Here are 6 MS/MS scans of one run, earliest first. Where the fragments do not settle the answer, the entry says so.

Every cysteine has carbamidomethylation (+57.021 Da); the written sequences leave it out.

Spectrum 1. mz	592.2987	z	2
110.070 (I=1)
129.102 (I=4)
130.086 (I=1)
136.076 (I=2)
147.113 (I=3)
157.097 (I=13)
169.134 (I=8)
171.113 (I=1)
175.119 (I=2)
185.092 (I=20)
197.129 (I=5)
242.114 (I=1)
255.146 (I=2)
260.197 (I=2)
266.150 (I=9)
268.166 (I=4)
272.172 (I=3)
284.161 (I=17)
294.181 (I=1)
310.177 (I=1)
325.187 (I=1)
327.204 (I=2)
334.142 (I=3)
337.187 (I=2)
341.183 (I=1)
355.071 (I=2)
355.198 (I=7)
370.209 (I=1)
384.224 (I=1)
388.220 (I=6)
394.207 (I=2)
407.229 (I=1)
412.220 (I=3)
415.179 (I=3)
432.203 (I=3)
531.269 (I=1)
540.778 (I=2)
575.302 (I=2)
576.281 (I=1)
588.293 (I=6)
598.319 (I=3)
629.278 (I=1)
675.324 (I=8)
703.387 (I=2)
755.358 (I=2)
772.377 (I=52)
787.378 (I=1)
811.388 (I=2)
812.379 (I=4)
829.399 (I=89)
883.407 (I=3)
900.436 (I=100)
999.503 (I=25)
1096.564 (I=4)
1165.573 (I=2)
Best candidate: unidentified

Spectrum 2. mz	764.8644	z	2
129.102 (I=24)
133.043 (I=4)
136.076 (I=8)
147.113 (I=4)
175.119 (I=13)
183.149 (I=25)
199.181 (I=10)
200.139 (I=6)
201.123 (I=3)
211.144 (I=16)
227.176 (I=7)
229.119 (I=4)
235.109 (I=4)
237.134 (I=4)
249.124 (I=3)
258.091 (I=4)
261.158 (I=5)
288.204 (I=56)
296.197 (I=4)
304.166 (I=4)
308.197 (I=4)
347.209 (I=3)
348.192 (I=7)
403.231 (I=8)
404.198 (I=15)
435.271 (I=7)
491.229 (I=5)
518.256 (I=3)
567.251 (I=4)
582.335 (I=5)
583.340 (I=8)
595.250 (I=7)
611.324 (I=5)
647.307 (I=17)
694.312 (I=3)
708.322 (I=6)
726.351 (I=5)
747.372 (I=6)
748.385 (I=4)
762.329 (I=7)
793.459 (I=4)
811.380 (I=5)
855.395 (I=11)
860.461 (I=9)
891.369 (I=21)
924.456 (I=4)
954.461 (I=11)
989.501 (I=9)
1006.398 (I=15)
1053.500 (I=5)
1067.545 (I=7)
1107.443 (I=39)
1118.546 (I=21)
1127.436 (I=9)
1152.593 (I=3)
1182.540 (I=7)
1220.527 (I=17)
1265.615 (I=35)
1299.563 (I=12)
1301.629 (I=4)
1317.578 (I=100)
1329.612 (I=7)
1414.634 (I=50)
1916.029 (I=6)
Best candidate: unknown
Seems to contain ions of: LPPLTDEDEDDLR (2+), giving 175.119 y1; 211.144 b2; 288.204 y2; 308.197 b3; 403.231 y3; 518.256 y4; 762.329 y6; 891.369 y7; 1006.398 y8; 1107.443 y9; 1220.527 y10; 1317.578 y11; 1414.634 y12

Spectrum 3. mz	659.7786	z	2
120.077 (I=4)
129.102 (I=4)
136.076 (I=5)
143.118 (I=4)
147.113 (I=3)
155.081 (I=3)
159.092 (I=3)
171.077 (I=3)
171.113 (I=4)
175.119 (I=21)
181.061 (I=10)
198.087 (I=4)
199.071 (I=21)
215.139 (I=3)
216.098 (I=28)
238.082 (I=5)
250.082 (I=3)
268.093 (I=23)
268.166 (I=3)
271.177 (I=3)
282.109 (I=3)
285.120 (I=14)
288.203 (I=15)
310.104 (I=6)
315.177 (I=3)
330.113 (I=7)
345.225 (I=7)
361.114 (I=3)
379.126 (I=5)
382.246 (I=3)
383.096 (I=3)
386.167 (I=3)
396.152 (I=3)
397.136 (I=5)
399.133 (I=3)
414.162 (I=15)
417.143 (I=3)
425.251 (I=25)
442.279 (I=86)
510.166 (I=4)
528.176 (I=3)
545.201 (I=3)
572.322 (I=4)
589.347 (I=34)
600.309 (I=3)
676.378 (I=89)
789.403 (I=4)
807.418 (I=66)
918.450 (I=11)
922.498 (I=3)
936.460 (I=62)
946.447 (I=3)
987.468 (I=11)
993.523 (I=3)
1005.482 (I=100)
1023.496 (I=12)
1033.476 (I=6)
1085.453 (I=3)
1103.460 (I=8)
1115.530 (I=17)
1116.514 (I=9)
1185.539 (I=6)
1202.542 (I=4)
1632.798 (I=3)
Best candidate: none found

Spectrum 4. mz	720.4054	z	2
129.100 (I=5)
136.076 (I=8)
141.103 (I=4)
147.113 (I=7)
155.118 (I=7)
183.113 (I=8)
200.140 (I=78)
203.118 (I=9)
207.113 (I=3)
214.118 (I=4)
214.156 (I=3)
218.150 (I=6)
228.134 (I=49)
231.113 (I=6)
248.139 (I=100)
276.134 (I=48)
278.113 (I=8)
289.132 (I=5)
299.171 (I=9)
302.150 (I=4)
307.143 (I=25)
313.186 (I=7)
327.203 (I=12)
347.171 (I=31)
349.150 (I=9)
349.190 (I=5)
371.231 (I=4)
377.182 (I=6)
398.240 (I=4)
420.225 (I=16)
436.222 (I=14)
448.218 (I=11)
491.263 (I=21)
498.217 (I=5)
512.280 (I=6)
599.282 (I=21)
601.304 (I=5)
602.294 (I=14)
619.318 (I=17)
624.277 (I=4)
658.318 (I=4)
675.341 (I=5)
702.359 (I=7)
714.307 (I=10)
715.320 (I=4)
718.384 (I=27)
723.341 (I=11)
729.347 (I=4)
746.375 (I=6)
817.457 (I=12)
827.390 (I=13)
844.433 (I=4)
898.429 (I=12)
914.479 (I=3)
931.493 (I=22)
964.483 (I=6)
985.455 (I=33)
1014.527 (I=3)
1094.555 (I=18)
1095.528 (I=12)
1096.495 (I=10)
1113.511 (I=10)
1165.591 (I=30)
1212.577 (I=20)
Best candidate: QLLAGLAAPLAGGCK
P(correct): 0.45
What each peak is: 307.143 y2; 702.359 y7; 147.113 y1; 289.132 y2-H2O; 844.433 y9; 214.156 a2
Probable co-eluting peptide: NIVQSALDYSMAK (2+), giving 218.150 y2; 228.134 b2; 327.203 b3; 349.190 y3; 436.222 y4; 599.282 y5; 714.307 y6; 827.390 y7; 898.429 y8

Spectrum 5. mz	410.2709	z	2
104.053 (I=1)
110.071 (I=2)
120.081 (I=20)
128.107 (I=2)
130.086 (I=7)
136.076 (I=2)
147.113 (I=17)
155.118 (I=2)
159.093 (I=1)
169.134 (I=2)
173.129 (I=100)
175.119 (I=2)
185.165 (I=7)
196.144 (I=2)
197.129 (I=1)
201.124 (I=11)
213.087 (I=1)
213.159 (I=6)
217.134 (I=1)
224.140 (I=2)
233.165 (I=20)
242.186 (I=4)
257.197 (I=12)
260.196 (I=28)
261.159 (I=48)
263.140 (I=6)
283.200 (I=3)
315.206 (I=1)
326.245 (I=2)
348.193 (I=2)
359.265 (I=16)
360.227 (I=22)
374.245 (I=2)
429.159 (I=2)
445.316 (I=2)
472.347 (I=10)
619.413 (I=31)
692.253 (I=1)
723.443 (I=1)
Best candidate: FLVTVIK
P(correct): 0.45
What each peak is: 173.129 int(VT-CO); 261.159 b2; 260.196 y2; 360.227 b3; 120.081 imm(F); 233.165 a2; 147.113 y1; 359.265 y3; 201.124 int(VT); 185.165 int(LV-CO); 130.086 y1-NH3; 213.159 int(LV); 242.186 y2-H2O

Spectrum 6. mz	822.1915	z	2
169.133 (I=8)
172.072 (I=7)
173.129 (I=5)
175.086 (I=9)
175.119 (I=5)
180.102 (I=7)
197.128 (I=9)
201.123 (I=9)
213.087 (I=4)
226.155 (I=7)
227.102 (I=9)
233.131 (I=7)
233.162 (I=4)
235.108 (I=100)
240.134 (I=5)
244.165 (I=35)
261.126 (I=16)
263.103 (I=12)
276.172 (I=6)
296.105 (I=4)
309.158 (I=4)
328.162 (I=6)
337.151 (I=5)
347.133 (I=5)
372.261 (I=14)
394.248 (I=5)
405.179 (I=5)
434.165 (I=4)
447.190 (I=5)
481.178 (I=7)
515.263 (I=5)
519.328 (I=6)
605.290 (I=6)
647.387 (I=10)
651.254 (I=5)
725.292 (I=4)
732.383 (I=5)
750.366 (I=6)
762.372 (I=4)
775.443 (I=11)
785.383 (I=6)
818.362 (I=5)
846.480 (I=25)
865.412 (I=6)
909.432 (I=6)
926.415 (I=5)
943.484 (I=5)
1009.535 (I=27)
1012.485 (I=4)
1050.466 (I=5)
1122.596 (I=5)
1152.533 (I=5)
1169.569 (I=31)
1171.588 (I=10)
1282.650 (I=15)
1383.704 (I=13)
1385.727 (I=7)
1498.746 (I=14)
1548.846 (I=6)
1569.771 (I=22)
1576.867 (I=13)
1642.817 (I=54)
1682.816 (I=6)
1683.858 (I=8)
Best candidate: unassigned
Seems to contain ions of: DFNGSLM[+15.9949]LADTLCYAQQFKPK (3+), giving 244.165 y2; 263.103 b2; 372.261 y3; 434.165 b4; 519.328 y4; 647.387 y5; 775.443 y6; 846.480 y7; 1169.569 y9; 1383.704 y11; 1569.771 y13

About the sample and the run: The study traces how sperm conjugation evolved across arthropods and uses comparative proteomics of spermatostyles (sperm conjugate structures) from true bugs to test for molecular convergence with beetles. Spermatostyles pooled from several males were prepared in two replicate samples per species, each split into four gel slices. Experimental condition: organism: Cuerna striata; material: spermatostyles (pooled from several males); extract: SDS-PAGE gel slice, in-gel tryptic digest; fraction: gel slice 2. The peptides come from proteins digested with trypsin. Acquisition was done on Orbitrap Fusion Lumos.